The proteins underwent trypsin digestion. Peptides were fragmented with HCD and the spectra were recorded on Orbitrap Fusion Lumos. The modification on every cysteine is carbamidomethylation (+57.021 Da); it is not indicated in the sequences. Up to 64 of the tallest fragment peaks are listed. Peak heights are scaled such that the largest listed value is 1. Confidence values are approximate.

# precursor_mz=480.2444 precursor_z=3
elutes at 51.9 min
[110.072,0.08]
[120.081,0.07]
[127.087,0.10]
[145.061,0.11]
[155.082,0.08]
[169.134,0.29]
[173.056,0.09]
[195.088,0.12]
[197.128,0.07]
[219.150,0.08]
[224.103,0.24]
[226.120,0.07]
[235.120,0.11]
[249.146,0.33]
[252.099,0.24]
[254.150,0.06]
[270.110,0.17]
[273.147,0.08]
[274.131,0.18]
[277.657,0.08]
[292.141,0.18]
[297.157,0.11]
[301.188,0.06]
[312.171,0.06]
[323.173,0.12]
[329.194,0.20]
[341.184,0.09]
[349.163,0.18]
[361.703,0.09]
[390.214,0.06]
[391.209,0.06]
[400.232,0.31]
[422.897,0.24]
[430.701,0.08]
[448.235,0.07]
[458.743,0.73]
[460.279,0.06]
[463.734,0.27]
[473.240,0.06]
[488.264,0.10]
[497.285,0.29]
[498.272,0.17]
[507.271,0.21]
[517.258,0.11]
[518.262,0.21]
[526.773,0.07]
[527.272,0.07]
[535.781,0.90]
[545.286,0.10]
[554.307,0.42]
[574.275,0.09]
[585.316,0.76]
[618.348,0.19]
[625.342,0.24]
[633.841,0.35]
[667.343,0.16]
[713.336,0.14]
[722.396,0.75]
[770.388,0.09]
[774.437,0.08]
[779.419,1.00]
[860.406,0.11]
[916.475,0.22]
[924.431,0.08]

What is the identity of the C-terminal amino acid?
R (arginine).

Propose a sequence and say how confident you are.
DGPVGPHGPAGPAGPR [99%]

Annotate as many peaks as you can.
imm(H): 110.072
int. GP-CO: 127.087
a2: 145.061
int. GP: 155.082
int. PV-CO: 169.134
b2: 173.056
int. HG: 195.088
int. PV: 197.128
int. GPA: 226.120
int. PH: 235.120
y5^2: 249.146
b3-H2O: 252.099
int. GPV: 254.150
b3: 270.110
y6^2: 277.657
int. GPH: 292.141
int. AGPA: 297.157
y3-NH3: 312.171
int. PAGP: 323.173
y3: 329.194
int. GPHG: 349.163
y8^2: 361.703
y9^2: 390.214
int. VGPH: 391.209
y4: 400.232
y14^3: 422.897
y10^2: 458.743
int. PVGPH: 488.264
y5: 497.285
y11^2: 507.271
y12-NH3^2: 527.272
y12^2: 535.781
int. PVGPHG: 545.286
y6: 554.307
y13^2: 585.316
y7: 625.342
y14^2: 633.841
y8: 722.396
y9: 779.419
y10: 916.475
b11-H2O: 924.431